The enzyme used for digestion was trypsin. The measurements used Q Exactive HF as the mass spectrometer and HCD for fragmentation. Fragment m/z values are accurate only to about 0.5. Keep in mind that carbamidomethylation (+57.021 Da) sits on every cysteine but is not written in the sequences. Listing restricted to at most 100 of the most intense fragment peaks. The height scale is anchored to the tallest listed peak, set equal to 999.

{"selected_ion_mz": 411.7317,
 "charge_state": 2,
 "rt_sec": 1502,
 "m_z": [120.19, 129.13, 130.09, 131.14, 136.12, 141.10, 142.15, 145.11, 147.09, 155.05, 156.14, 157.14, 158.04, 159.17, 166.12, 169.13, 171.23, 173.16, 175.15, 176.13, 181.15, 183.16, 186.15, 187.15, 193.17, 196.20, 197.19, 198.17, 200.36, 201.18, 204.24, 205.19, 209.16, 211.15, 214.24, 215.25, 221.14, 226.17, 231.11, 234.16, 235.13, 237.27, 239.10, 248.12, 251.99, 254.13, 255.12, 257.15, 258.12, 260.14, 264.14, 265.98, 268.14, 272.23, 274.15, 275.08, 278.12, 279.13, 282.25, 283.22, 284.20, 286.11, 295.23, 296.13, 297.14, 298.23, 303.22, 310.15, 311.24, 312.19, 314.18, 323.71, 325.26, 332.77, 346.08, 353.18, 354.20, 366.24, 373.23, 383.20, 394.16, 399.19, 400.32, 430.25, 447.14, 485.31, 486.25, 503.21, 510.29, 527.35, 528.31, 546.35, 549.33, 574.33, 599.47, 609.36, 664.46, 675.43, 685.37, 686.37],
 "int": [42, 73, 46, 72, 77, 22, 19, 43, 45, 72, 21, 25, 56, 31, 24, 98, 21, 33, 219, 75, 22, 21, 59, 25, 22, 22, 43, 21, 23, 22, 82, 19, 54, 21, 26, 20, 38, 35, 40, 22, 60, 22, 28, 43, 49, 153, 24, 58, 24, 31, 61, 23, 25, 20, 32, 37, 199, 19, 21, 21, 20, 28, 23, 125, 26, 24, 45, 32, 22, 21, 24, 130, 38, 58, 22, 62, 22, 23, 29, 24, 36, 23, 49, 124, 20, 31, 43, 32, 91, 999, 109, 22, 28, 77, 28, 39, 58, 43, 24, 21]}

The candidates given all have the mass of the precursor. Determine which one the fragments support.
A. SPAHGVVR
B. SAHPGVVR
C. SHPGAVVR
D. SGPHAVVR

Answer: B
Count of matched b and y ions: 9 for A, 14 for B, 5 for C and 6 for D.

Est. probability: 99%
Marked peaks: 175.15 y(1) +R, 274.15 y(2) +V, 373.23 y(3) +V, 430.25 y(4) +G, 527.35 y(5) +P, 664.46 y(6) +H, 296.13 b(3) +SAH, 549.33 b(6) +PGV, 510.29 y(5)-NH3, 141.10 b(2)-H2O, 278.12 b(3)-H2O, 131.14 a(2), 268.14 a(3), 528.31 y(5) isotope